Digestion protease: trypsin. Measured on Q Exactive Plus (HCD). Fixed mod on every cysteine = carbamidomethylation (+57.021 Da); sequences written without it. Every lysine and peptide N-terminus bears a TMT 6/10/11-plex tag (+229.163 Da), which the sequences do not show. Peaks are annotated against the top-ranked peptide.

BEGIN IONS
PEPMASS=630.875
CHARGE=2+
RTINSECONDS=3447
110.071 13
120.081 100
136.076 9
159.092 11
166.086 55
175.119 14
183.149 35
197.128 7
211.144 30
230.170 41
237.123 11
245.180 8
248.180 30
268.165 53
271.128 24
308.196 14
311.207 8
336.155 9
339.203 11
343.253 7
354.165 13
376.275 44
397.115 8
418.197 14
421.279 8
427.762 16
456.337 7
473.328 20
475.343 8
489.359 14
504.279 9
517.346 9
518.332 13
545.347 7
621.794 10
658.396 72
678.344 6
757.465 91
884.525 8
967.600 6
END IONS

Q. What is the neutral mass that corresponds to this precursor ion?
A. (m/z − 1.00728) × 2 = 1259.735 Da.

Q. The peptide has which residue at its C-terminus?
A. F (phenylalanine).

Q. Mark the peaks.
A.
m/z 120.081: immonium F
m/z 166.086: y1
m/z 183.149: int(PL-CO)
m/z 197.128: int(VP)
m/z 211.144: int(PL)
m/z 230.170: tag ion
m/z 237.123: y2
m/z 268.165: int(PLG)
m/z 339.203: int(PLGA)
m/z 343.253: b1
m/z 456.337: b2
m/z 504.279: y5
m/z 658.396: b4
m/z 757.465: b5
m/z 967.600: b7

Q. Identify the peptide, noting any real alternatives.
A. {"LLSDVPLGAF": "99%"}

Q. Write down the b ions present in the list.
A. b1, b2, b4, b5 and b7.

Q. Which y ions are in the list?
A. y1, y2 and y5.

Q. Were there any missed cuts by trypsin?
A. There are none.